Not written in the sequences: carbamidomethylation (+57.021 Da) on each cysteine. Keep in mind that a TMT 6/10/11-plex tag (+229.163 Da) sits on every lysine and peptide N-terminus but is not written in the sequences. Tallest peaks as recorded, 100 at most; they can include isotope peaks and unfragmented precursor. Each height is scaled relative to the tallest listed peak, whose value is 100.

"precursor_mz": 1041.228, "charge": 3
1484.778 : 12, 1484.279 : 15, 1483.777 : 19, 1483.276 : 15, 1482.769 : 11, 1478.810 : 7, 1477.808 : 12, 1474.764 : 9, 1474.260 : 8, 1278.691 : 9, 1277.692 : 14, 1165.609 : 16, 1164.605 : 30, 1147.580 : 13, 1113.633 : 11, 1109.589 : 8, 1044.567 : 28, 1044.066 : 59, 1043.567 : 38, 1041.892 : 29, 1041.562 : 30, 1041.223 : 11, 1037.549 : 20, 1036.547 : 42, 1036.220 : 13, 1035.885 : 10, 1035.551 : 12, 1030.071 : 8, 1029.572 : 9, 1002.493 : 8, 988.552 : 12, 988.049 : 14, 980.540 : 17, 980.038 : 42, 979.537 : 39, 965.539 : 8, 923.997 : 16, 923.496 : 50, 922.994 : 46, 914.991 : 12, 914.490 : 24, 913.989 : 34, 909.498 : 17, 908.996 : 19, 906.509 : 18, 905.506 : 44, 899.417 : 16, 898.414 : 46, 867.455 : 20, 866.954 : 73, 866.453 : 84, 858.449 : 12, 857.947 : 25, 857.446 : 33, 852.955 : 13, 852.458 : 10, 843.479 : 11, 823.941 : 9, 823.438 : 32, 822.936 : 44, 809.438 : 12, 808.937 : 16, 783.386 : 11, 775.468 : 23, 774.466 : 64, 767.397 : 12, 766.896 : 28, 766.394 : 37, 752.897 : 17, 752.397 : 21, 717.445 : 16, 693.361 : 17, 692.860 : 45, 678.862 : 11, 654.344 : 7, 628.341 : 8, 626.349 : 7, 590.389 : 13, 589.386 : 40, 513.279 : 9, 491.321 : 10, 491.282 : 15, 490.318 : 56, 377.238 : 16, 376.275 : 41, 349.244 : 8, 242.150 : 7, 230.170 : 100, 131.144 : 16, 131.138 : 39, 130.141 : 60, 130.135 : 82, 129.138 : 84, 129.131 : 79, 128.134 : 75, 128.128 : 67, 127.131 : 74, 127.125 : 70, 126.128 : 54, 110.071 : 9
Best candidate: FNYEDKEFLSLLQMMGQVNK
Match confidence: confident, 99%
Modifications: only the fixed ones
Molecular formula: C133[13C]12H228N29[15N]3O39S2
Matched intensity: 88%
Backbone bonds with an ion: 19 of 19
Source protein: Cytochrome P450 2A12 (Cyp2a12, P56593)
Measured neutral mass: 3120.662 Da
Ion assignments: 126.128 [reporter]; 127.125 [reporter]; 127.131 [reporter]; 128.128 [reporter]; 128.134 [reporter]; 129.131 [reporter]; 129.138 [reporter]; 130.135 [reporter]; 130.141 [reporter]; 131.138 [reporter]; 131.144 [reporter]; 230.170 [tag ion]; 242.150 [int(LQ)]; 349.244 [a_1]; 376.275 [y_1]; 377.238 [b_1]; 490.318 [y_2]; 491.282 [b_2]; 491.321 [y_2 13C]; 589.386 [y_3]; 590.389 [y_3 13C]; 626.349 [a_3]; 628.341 [b_6^2]; 654.344 [b_3]; 692.860 [b_7^2]; 693.361 [b_7^2 13C]; 717.445 [y_4]; 766.394 [b_8^2]; 766.896 [b_8^2 13C]; 767.397 [b_8^2 13C2]; 774.466 [y_5]; 775.468 [y_5 13C]; 783.386 [b_4]; 822.936 [b_9^2]; 823.438 [b_9^2 13C]; 823.941 [b_9^2 13C2]; 857.446 [b_10-H2O^2]; 857.947 [b_10-H2O^2 13C]; 858.449 [b_10-H2O^2 13C2]; 866.453 [b_10^2]; 866.954 [b_10^2 13C]; 867.455 [b_10^2 13C2]; 898.414 [b_5]; 899.417 [b_5 13C]; 905.506 [y_6]; 906.509 [y_6 13C]; 913.989 [b_11-H2O^2]; 914.490 [b_11-H2O^2 13C]; 914.991 [b_11-H2O^2 13C2]; 922.994 [b_11^2]; 923.496 [b_11^2 13C]; 923.997 [b_11^2 13C2]; 979.537 [b_12^2]; 980.038 [b_12^2 13C]; 980.540 [b_12^2 13C2]; 1035.551 [parent-NH3^3]; 1035.885 [parent-NH3^3 13C]; 1036.220 [parent-NH3^3 13C2]; 1036.547 [y_7]; 1037.549 [y_7 13C]; 1041.223 [parent^3]; 1041.562 [parent^3 13C]; 1041.892 [parent^3 13C2]; 1043.567 [b_13^2]; 1044.066 [b_13^2 13C]; 1044.567 [b_13^2 13C2]; 1147.580 [y_8-NH3]; 1164.605 [y_8]; 1165.609 [y_8 13C]; 1277.692 [y_9]; 1278.691 [y_9 13C]; 1477.808 [y_11]; 1478.810 [y_11 13C]

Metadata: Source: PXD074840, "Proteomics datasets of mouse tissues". The specimen is from Mus musculus. The sample: strain: C57BL/6N; sex: male and female mixed in TMT set. Digestion enzyme: trypsin. Acquisition details: instrument Orbitrap Exploris 240, fragmentation HCD.